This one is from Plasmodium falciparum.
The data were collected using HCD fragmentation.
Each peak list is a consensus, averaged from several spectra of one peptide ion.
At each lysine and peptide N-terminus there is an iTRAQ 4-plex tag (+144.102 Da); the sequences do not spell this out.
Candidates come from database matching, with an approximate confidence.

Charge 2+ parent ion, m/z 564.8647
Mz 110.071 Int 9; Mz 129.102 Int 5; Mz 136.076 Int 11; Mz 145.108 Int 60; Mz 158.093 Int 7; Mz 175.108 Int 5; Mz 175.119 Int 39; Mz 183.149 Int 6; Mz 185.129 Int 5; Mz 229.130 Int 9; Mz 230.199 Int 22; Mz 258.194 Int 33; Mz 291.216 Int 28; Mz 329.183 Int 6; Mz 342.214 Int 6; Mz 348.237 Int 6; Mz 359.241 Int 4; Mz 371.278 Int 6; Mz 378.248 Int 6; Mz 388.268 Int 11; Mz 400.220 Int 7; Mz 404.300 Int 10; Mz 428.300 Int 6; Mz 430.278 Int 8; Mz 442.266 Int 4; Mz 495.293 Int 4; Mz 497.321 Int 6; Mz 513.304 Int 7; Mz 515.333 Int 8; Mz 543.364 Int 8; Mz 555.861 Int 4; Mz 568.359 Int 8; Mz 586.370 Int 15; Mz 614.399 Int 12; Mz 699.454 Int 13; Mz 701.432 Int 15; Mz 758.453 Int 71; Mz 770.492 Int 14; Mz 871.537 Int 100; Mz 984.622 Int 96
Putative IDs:
1. LLGSALALAR 0.99
PTMs: only the fixed ones; Calculated monoisotopic mass: 1127.7148 Da; Intensity explained: 69%
Fragment assignments:
cleaved tag 145.11
y1-NH3 158.09
y1 175.12
int(AL) 185.13
y2-NH3 229.13
a1 230.20
b1 258.19
int(LGSA) 329.18
y3-NH3 342.21
y3 359.24
b2 371.28
b3 428.30
y4 430.28
b4-H2O 497.32
b4 515.33
y5 543.36
parent-H2O^2 555.86
b5-H2O 568.36
b5 586.37
y6 614.40
b6 699.45
y7 701.43
y8 758.45
b7 770.49
y9 871.54